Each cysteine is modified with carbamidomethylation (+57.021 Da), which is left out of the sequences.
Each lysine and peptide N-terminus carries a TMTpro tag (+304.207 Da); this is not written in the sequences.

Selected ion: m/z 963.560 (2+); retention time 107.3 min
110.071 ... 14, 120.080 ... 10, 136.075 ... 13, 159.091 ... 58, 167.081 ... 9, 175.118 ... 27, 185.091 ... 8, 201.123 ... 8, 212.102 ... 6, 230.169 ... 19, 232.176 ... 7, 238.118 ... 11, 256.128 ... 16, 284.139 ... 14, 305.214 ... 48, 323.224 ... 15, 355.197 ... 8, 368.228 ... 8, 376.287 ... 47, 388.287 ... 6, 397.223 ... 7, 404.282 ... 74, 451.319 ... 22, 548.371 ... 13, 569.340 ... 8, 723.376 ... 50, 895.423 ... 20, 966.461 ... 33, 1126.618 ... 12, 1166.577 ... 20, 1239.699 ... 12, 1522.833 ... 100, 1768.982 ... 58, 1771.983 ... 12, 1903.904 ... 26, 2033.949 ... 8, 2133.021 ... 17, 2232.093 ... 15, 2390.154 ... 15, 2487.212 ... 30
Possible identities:
1. VPWLSVQTAAPSPLR - 0.90
PTMs: only the fixed ones
Calculated mass: 1925.1059 Da
Backbone bonds with an ion: 5 of 14
Source protein: Chondroitin sulfate synthase 2 (Chpf, Q6IQX7)
Protein positions: 581-595
Taxon: Mus musculus
Neutral mass: 1925.105 Da
Residues the ladder does not order: P2-W3, S5-A10, P11-L14
Peak annotations: 159.091: imm. W; 175.118: y_1; 238.118: internal APS-H2O; 256.128: internal APS; 305.214: whole tag; 368.228: y_3-NH3; 376.287: a_1; 397.223: internal PWL; 404.282: b_1; 569.340: y_5; 1126.618: y_11; 1239.699: y_12; 1522.833: y_14

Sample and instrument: Biological source: Mus musculus. Digested with trypsin. For these measurements the instrument was Orbitrap Fusion Lumos.